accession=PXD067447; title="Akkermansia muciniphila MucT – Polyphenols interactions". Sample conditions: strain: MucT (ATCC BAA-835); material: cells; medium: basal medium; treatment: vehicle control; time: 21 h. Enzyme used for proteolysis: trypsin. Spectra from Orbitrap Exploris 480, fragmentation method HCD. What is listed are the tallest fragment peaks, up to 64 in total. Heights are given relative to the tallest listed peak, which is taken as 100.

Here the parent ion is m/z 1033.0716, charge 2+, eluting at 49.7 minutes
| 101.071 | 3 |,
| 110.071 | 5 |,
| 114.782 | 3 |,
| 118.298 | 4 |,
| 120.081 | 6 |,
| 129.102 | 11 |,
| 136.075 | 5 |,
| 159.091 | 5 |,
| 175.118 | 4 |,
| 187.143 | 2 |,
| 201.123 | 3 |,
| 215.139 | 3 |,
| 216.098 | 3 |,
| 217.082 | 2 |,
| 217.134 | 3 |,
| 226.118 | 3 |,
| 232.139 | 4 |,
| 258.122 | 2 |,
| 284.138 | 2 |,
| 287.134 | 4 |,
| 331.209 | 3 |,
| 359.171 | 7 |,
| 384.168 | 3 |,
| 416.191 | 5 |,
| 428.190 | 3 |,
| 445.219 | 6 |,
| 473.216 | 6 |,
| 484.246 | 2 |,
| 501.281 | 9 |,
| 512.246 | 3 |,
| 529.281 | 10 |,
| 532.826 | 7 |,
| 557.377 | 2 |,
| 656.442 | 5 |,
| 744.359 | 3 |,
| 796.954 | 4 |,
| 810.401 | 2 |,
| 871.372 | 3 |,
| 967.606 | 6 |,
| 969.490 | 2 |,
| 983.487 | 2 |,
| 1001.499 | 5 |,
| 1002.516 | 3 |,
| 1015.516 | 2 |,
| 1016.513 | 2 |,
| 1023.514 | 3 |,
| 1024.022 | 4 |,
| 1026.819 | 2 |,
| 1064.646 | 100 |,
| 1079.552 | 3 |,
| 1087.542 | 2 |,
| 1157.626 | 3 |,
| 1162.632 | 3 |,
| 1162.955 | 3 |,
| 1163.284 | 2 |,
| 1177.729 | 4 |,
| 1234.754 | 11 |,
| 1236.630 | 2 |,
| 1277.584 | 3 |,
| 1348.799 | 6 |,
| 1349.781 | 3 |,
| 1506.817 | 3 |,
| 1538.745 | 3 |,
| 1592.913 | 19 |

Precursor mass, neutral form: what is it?
It comes to 2064.129 Da, via (m/z − 1.00728) × 2.

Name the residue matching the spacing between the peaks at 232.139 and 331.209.
Peak-to-peak difference 99.070; matches valine (V), residue mass 99.068.

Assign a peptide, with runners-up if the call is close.
AWSGAPFNGLPPVDVLIVGR
Reliability: 90%

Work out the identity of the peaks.
m/z 175.118: y1
m/z 232.139: y2
m/z 331.209: y3
m/z 557.377: y5
m/z 656.442: y6
m/z 967.606: y9
m/z 1064.646: y10
m/z 532.826: y10++
m/z 1177.729: y11
m/z 1234.754: y12
m/z 1348.799: y13
m/z 1592.913: y15
m/z 796.954: y15++
m/z 258.122: b2
m/z 473.216: b5
m/z 1001.499: b10
m/z 384.168: b4-H2O
m/z 871.372: b9-NH3
m/z 983.487: b10-H2O
m/z 445.219: a5
m/z 216.098: internal SGA
m/z 226.118: internal GAP
m/z 359.171: internal PFN
m/z 416.191: internal PFNG
m/z 529.281: internal PFNGL
m/z 120.081: immonium F
m/z 159.091: immonium W

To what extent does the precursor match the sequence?
Expected m/z 1033.0651; deviation +6.3 ppm.

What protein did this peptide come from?
Exodeoxyribonuclease 7 large subunit (xseA, B2UMI1), residues 195 to 214.

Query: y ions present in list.
y1, y2, y3, y5, y6, y9, y10, y11, y12, y13 and y15.

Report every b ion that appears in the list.
b2, b5 and b10.